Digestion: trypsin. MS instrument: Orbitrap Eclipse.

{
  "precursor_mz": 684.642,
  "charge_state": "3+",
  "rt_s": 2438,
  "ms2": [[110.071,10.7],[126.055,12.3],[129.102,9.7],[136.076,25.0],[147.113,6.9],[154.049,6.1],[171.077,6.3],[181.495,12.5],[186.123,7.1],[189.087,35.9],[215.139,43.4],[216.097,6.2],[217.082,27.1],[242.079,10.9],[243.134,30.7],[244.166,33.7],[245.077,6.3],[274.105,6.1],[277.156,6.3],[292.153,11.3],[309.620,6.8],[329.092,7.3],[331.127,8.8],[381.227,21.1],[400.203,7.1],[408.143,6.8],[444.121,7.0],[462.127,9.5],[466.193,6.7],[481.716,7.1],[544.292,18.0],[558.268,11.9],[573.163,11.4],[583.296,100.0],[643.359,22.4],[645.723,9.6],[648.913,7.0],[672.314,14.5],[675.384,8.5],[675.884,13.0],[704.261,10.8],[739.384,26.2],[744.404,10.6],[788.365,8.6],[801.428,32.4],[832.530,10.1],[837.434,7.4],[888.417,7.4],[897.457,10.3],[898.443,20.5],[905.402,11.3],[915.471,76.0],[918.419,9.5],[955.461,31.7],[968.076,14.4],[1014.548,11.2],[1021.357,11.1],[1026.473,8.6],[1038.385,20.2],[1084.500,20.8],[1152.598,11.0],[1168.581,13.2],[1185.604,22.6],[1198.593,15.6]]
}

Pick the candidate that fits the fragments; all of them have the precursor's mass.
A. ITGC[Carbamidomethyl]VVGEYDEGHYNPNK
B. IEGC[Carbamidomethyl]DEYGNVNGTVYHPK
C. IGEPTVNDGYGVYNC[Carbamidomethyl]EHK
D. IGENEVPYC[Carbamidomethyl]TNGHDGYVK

IEGC[Carbamidomethyl]DEYGNVNGTVYHPK, labeled B. The b and y ions that match come to 2 for A, 14 for B, 1 for C and 1 for D.

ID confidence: near certain, 99%
Peak labels: immonium H (110.071), y1-H2O (129.102), immonium Y (136.076), y1 (147.113), a2 (215.139), b2 (243.134), y2 (244.166), int(DE) (245.077), y3 (381.227), int(DEY) (408.143), int(EGC[Carbamidomethyl]D) (462.127), y4 (544.292), y5 (643.359), b6 (704.261), y6 (744.404), y14-NH3++ (788.365), y7 (801.428), y8-H2O (897.457), y8-NH3 (898.443), y16++ (905.402), y8 (915.471), y9 (1014.548), b9-NH3 (1021.357), b9 (1038.385), y11-NH3 (1168.581), y11 (1185.604)
Further peaks fit a co-eluting peptide: SEDGSAGSYLETDGVPSHSR (3+), giving b2 (217.082), y5 (583.296), y7 (739.384), y9 (955.461), y10 (1084.500)